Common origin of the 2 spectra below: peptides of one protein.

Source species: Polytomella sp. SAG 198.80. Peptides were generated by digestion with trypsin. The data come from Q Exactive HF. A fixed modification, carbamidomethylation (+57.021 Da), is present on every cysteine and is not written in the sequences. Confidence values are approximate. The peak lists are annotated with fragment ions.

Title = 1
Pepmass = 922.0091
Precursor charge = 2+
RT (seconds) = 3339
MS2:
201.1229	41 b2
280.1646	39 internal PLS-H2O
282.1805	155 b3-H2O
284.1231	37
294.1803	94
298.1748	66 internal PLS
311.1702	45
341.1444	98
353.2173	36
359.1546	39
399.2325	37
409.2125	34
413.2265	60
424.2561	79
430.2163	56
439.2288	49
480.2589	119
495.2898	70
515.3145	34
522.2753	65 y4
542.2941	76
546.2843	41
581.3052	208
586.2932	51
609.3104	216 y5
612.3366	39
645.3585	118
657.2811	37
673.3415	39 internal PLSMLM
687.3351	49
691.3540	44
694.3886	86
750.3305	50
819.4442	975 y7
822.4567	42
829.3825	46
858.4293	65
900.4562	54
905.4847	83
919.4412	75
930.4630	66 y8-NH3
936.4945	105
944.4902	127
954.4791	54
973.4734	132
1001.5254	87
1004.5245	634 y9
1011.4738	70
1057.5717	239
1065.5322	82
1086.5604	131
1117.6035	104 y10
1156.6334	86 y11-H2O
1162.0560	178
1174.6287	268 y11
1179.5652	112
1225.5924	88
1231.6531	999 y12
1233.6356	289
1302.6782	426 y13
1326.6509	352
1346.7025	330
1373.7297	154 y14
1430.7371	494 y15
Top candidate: VTVLGAAGGIGQPLSMLMK
Conf.: very strong, 99%
Probable co-eluting peptide: VDGSVYEFPVNQTFNENQITWFK, charge 3, m/z 921.44; its peaks: y2 294.1803, b4 359.1546, y3 480.2589, y4 581.3052, y5 694.3886, b7 750.3305, y7 936.4945, y8 1065.5322, y10 1326.6509

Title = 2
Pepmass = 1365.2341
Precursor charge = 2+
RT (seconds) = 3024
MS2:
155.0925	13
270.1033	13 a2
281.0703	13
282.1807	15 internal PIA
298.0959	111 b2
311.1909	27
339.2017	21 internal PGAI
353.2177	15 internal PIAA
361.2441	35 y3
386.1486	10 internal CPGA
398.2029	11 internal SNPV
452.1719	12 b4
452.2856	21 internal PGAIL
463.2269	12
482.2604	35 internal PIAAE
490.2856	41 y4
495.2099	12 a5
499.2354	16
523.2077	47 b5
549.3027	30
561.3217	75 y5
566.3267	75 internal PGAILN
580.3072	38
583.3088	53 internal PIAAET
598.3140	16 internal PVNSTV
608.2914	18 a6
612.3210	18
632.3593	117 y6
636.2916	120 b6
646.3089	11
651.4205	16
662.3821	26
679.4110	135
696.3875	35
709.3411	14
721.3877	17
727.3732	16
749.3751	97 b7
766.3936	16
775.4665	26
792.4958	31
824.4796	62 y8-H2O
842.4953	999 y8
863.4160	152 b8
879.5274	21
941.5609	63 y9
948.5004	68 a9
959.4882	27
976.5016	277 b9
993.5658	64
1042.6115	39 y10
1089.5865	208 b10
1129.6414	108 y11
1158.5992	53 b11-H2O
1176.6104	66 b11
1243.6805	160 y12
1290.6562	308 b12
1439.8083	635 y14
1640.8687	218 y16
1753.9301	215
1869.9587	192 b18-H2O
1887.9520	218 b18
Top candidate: HCPGAILNIISNPVNSTVPIAAETLK
Conf.: very strong, 99%

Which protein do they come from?
Malate dehydrogenase (PPAR00522_LOCUS17819, A0A6U0Y689, Polytomella parva).

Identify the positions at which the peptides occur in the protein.
VTVLGAAGGIGQPLSMLMK (27-45), HCPGAILNIISNPVNSTVPIAAETLK (130-155).

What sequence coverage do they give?
45 out of 335 residues (13%).